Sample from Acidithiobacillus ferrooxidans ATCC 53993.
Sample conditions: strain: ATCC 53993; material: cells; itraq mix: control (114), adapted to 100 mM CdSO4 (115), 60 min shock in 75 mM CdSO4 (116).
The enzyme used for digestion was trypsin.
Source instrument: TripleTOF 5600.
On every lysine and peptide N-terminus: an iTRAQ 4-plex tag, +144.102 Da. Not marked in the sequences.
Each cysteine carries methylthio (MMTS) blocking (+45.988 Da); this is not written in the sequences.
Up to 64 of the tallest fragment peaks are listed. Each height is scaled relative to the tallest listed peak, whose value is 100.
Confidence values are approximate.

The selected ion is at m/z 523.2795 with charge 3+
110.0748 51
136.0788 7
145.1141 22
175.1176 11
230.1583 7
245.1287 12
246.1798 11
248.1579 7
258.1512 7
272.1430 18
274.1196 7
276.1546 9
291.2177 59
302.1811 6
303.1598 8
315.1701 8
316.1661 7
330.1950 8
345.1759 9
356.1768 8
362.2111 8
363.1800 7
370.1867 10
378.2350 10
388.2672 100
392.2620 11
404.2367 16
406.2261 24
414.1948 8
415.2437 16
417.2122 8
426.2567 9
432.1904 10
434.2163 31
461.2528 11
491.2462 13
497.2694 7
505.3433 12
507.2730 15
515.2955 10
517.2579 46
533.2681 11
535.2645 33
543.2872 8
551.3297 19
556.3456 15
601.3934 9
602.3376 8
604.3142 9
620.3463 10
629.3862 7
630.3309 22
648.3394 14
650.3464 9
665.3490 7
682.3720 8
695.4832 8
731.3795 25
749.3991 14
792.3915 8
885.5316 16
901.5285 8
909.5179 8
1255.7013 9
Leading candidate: MSATITHMYPK (0.99)
Modified residues: only the fixed ones | Precursor error: +1.6 ppm | Protein match: Ubiquinol-cytochrome c reductase iron-sulfur subunit (petA, Q9KIW4) | Protein positions: 192-202 | Observed mass: 1566.817 Da
Fragment annotation: a(1) at 248.16, b(1) at 276.15, y(1) at 291.22, b(2)-H2O at 345.18, b(2) at 363.18, y(2) at 388.27, a(3) at 406.23, b(3) at 434.22, a(4) at 507.27, b(4)-H2O at 517.26, b(4) at 535.26, y(3) at 551.33, b(5)-H2O at 630.33, b(5) at 648.34, y(4)-NH3 at 665.35, y(4) at 682.37, b(6)-H2O at 731.38, b(6) at 749.40